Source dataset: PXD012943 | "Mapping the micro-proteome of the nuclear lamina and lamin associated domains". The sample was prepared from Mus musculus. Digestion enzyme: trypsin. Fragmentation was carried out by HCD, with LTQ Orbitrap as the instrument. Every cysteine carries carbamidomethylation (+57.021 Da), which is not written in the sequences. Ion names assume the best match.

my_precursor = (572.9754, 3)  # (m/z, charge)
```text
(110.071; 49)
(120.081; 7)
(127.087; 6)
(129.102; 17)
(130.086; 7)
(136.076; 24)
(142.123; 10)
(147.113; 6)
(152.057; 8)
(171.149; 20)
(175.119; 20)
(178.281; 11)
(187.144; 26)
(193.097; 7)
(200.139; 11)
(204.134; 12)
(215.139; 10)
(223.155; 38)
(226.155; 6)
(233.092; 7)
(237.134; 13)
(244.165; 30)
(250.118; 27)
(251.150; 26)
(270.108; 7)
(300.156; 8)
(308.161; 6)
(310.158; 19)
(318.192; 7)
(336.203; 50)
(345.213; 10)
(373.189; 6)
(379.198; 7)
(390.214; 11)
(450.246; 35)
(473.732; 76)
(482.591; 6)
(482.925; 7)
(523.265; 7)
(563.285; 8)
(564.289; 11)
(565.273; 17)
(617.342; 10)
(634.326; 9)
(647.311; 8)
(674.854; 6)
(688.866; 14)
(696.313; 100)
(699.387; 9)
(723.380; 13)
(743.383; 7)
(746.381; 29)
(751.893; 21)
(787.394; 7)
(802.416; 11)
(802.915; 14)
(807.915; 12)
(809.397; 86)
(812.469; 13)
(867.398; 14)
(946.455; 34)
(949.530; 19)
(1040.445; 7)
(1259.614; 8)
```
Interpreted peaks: [(147.113, "y1+"), (244.165, "y2+"), (345.213, "y3+"), (699.387, "y4+"), (812.469, "y5+"), (949.530, "y6+"), (617.342, "y9++"), (674.854, "y10++"), (723.380, "y11++"), (482.591, "y11+++"), (751.893, "y12++"), (802.416, "y13++"), (215.139, "b2+"), (129.102, "y1-H2O+"), (130.086, "y1-NH3+"), (226.155, "y2-H2O+"), (743.383, "y12-NH3++"), (187.144, "a2+"), (270.108, "GPD internal"), (110.071, "imm(H)"), (482.925, "y11+++ iso1"), (802.915, "y13++ iso1")]
Match: ITGPDANVHLK(bio)TPK
Est. probability: 90%
Runners-up: nothing close
Mods: biotinylation on K11; Theoretical neutral mass: 1715.9029 Da; Precursor mass error: +0.9 ppm; Matched intensity: 26%; Bonds covered: 11 of 13; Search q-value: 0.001; Source protein: AHNAK nucleoprotein (Ahnak, E9Q616); Position in protein: 4694-4707; Species: Mus musculus; Observed mass: 1715.904 Da; Residues the ladder does not order: A6-V8